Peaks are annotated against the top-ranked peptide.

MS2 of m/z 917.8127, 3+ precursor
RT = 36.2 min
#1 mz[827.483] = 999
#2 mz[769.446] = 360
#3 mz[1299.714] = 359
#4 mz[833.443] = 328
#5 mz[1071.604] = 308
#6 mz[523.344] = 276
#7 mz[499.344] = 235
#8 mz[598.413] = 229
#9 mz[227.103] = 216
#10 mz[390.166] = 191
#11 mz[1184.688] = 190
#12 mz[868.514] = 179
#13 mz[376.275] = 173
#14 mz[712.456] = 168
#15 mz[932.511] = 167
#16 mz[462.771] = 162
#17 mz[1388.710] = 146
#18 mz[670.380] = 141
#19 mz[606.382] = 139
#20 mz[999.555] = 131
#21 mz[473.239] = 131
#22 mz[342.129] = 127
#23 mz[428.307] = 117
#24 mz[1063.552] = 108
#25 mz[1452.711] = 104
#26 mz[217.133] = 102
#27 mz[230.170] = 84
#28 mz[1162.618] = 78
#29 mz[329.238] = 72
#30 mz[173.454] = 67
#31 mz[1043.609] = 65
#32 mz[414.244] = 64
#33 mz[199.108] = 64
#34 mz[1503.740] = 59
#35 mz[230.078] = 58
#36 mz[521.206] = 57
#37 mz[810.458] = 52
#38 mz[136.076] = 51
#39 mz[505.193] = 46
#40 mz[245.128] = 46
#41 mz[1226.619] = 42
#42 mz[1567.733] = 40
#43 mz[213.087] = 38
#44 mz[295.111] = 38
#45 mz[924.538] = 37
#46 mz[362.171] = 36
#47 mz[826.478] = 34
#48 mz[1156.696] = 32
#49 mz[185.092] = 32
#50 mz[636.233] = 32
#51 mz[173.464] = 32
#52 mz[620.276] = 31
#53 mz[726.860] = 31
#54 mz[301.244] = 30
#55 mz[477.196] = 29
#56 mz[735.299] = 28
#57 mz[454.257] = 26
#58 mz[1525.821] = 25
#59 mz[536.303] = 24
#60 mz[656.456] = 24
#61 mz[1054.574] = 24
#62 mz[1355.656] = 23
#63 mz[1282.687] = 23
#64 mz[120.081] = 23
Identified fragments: {"b6": 827.483, "y4-CH4SO": 769.446, "b10": 1299.714, "y4": 833.443, "b8": 1071.604, "y2": 523.344, "b3": 499.344, "b4": 598.413, "PE internal": 227.103, "PEY internal": 390.166, "b9": 1184.688, "y5-CH4SO": 868.514, "y1": 376.275, "b5": 712.456, "y5": 932.511, "y9-CH4SO": 1388.710, "y3": 670.380, "y3-CH4SO": 606.382, "y6-CH4SO": 999.555, "DPFI internal": 473.239, "DPE internal": 342.129, "b2": 428.307, "y6": 1063.552, "y9": 1452.711, "PF-CO internal": 217.133, "tag ion": 230.170, "y7-CH4SO": 1162.618, "b1": 329.238, "a8": 1043.609, "PE-CO internal": 199.108, "y10-CH4SO": 1503.740, "ND internal": 230.078, "PEYM internal": 521.206, "b6-NH3": 810.458, "imm(Y)": 136.076, "DPEY internal": 505.193, "PF internal": 245.128, "y7": 1226.619, "y10": 1567.733, "DP internal": 213.087, "YM internal": 295.111, "b7": 924.538, "a9": 1156.696, "DP-CO internal": 185.092, "PEYMV internal": 620.276, "y9^2": 726.860, "a1": 301.244, "b12": 1525.821, "b8-NH3": 1054.574, "y8": 1355.656, "b10-NH3": 1282.687, "imm(F)": 120.081}
Likeliest peptide: [+229.1629]-VVAVNDPFIDPEYMVYM[+15.9949]FK[+229.1629] [99%]
Molecular formula: C124[13C]8H197N23[15N]2O34S2
Intensity explained: 92%
Species: Homo sapiens
Measured neutral mass: 2750.416 Da
Residues whose order the peaks leave open: none

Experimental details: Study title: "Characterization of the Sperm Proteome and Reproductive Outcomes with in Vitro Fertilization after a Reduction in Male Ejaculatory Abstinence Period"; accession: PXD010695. Taxonomy: Homo sapiens. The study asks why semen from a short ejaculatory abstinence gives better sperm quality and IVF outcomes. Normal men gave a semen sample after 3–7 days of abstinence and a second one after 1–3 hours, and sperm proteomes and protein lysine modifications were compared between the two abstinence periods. Recorded for this sample: material: sperm from semen; clinical group: normal. Protease for the digest: trypsin. Fragmentation was carried out by HCD, with Orbitrap Fusion as the instrument.